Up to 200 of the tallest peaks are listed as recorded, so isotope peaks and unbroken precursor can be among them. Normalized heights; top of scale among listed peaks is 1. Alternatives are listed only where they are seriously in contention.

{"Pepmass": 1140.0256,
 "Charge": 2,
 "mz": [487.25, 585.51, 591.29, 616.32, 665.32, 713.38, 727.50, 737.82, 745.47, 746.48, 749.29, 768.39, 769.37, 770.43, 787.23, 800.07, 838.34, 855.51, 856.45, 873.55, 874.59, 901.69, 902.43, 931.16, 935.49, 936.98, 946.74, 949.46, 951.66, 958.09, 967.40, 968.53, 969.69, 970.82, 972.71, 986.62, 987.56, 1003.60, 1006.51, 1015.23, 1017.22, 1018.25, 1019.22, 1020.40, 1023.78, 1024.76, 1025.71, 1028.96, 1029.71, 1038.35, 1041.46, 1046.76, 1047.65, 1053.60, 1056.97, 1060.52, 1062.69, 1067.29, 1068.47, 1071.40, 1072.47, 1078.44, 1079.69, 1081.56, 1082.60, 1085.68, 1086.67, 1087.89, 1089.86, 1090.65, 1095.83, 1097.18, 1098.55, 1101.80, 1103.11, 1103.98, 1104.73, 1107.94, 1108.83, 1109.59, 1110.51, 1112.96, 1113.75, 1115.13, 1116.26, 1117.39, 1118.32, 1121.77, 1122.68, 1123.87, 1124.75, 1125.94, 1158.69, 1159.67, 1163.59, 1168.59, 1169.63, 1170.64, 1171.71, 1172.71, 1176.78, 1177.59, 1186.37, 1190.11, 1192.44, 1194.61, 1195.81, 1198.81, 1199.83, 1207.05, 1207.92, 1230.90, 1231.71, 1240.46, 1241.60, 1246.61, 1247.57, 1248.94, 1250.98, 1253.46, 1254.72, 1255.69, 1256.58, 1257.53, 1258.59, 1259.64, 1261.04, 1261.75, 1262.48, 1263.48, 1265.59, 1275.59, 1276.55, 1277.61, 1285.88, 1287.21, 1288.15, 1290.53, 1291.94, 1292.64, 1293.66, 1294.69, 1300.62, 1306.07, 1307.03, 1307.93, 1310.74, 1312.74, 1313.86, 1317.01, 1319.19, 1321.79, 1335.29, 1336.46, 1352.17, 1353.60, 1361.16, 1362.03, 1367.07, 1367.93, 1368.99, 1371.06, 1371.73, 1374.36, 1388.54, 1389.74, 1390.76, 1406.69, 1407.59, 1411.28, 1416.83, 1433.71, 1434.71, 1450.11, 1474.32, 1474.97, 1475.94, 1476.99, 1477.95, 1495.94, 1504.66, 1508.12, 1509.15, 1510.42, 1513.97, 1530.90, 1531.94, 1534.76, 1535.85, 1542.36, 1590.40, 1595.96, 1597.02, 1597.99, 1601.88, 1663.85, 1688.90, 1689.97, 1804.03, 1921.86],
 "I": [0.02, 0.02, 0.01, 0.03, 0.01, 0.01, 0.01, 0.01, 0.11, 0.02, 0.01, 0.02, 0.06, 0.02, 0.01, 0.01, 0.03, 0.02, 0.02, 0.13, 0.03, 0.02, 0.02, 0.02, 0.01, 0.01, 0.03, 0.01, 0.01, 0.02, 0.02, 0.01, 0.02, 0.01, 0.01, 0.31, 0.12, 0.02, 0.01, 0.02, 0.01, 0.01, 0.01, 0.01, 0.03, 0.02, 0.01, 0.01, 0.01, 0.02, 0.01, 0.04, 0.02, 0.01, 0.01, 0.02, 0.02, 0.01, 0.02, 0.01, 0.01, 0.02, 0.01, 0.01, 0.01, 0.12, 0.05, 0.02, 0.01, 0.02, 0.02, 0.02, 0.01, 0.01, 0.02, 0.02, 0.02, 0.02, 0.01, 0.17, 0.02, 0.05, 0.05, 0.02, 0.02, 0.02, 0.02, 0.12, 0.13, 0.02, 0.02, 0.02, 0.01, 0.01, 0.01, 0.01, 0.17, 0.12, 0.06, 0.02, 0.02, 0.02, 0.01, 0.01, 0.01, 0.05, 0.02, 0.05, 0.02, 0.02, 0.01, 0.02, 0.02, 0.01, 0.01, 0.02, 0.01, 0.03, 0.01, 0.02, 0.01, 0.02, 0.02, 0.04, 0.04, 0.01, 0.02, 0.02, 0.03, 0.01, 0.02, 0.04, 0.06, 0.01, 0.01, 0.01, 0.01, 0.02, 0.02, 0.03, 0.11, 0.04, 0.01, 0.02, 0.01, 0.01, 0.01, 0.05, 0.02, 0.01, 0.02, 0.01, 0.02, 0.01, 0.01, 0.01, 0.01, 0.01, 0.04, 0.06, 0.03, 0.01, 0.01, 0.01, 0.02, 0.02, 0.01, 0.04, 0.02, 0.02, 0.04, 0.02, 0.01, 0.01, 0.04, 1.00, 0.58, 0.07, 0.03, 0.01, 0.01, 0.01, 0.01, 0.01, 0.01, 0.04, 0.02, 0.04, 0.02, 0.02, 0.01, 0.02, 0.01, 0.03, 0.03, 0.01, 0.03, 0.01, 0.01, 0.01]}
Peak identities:
y5: 616.32
y6 +E: 745.47
y7 +Q: 873.55
y8 +L: 986.62
y9 +V: 1085.68
y10 +L: 1198.81
y11 +N: 1312.74
y12 +W[Dioxidation]: 1530.90
y13 +A: 1601.88
y14 +S: 1688.90
y17++ +SDD: 1003.60
b9: 967.40
b11 +NL: 1194.61
b12 +V: 1293.66
b13 +L: 1406.69
b14 +Q: 1534.76
y7-NH3: 856.45
b11-NH3: 1177.59
b12-H2O: 1275.59
b12-NH3: 1276.55
b13-NH3: 1389.74
a12: 1265.59
y6 isotope: 746.48
y7 isotope: 874.59
b9 isotope: 968.53
y8 isotope: 987.56
y9 isotope: 1086.67
b11 isotope: 1195.81
y10 isotope: 1199.83
b12-NH3 isotope: 1277.61
b12 isotope: 1294.69
y11 isotope: 1313.86
b13-NH3 isotope: 1390.76
b13 isotope: 1407.59
y12 isotope: 1531.94
b14 isotope: 1535.85
y14 isotope: 1689.97
Putative peptide: DASSDDSAW[Dioxidation]NLVLQEEQIAR (90%)
Modified residues: dioxidation on W9 | Mass error: +0.7 ppm | Protein: Peptidase M11 gametolysin domain-containing protein (CHLRE_03g144564v5, A8J363) | Organism: Chlamydomonas reinhardtii

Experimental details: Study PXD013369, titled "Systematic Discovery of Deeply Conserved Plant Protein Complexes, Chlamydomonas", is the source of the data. The sample derives from Chlamydomonas reinhardtii. Recorded for this sample: run type: fraction series; strain: UTEX 2337 (cell wall-less); material: whole cells; extract: nuclear extract (CelLytic PN kit); method: size exclusion fractionation (BioSep-SEC-s4000), Orbitrap Fusion; fraction: 27. enzyme=trypsin. The fragment scans are low resolution (about ±0.5 m/z).